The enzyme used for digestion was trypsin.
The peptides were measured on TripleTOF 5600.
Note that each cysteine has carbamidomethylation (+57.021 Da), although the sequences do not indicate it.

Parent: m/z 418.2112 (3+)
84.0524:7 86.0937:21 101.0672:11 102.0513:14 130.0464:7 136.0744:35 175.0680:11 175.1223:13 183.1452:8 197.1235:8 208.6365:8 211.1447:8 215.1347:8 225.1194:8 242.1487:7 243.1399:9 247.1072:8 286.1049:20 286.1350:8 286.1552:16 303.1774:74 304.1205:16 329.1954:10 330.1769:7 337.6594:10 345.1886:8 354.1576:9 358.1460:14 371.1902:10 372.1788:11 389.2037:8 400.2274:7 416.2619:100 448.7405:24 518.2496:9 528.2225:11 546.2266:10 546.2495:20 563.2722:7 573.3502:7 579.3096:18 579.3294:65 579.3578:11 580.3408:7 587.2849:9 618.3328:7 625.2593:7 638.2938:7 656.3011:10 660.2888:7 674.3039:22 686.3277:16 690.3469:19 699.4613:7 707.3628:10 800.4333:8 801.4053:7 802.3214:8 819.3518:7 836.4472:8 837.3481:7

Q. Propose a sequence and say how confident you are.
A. SSELEQYLQR (prob. 0.99)

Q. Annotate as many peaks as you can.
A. {"86.0937": "Imm-L/I", "136.0744": "Imm-Y", "175.0680": "b2", "175.1223": "y1", "208.6365": "y3++", "286.1049": "b3-H2O", "286.1552": "y2-NH3", "303.1774": "y2", "304.1205": "b3", "372.1788": "internal ELE", "389.2037": "y9+++", "416.2619": "y3", "518.2496": "a5", "528.2225": "b5-H2O", "546.2495": "b5", "579.3294": "y4", "656.3011": "b6-H2O", "674.3039": "b6", "690.3469": "y5-NH3", "819.3518": "b7-H2O", "836.4472": "y6", "837.3481": "b7"}